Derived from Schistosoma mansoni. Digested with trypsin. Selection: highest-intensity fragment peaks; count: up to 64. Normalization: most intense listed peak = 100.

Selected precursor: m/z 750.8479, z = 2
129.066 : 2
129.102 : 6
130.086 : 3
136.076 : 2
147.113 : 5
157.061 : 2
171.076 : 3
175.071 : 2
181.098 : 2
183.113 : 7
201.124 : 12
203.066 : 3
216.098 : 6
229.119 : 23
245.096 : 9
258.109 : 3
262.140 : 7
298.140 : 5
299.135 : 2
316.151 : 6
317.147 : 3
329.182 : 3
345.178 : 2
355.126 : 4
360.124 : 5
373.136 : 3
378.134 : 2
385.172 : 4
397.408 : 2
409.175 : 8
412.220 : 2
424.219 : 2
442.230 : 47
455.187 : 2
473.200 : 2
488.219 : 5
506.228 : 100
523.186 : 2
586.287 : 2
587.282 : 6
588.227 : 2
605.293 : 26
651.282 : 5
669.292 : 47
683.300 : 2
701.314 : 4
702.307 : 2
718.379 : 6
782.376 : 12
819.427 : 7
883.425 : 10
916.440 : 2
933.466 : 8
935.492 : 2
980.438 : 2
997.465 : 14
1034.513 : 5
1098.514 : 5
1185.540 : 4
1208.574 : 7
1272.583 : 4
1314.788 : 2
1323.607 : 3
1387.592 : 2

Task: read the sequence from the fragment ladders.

The uncharged mass of the precursor at m/z 750.8479 (2+) is 1499.681 Da.

Starting from water plus a proton (19.018), the y series reads from the C-terminus:
y1 147.113: +128.095 = K
y2 262.140: +115.027 = D
y3 409.175: +147.035 = M(+15.99)
y4 506.228: +97.053 = P
y5 669.292: +163.064 = Y
y6 782.376: +113.084 = L/I
y7 883.425: +101.049 = T
y8 997.465: +114.040 = N
y9 1098.514: +101.049 = T
y10 1185.540: +87.026 = S
y11 1272.583: +87.043 = S
Gap between the last y ion and the whole peptide (MH+): 228.11 = a gap, perhaps D + L/I, or E + V, or M + P, or N + N

b series, N-terminal residue first, counted from a proton (1.007):
b2 229.119: +228.112 = a gap, perhaps D + L/I, or E + V, or M + P
b3 316.151: +87.032 = S

From these steps alone: <gap 228.112>SSTNTLYPM(+15.99)DK. Any L could be I.

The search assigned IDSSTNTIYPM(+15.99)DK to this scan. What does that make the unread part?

The gap of 228.112 is ID, calculated 228.111.
Its calculated mass is 1499.681 Da, and the precursor gives 1499.681.

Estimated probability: 99%
Peaks accounted for: 129.102: y(1)-H2O, 130.086: y(1)-NH3, 136.076: imm Y, 147.113: y(1), 157.061: internal-SS-H2O, 175.071: internal-SS, 201.124: a(2), 203.066: internal-DS, 216.098: internal-TN, 229.119: b(2), 245.096: internal-PM(+15.99), 262.140: y(2), 298.140: b(3)-H2O, 299.135: internal-TNT-H2O, 316.151: b(3), 317.147: internal-TNT, 329.182: internal-NTI, 345.178: y(3)-CH4SO, 360.124: internal-PM(+15.99)D, 385.172: b(4)-H2O, 409.175: y(3), 442.230: y(4)-CH4SO, 488.219: y(4)-H2O, 506.228: y(4), 523.186: internal-YPM(+15.99)D, 605.293: y(5)-CH4SO, 651.282: y(5)-H2O, 669.292: y(5), 701.314: b(7)-H2O, 718.379: y(6)-CH4SO, 782.376: y(6), 819.427: y(7)-CH4SO, 883.425: y(7), 933.466: y(8)-CH4SO, 980.438: y(8)-NH3, 997.465: y(8), 1034.513: y(9)-CH4SO, 1098.514: y(9), 1185.540: y(10), 1208.574: y(11)-CH4SO, 1272.583: y(11), 1323.607: y(12)-CH4SO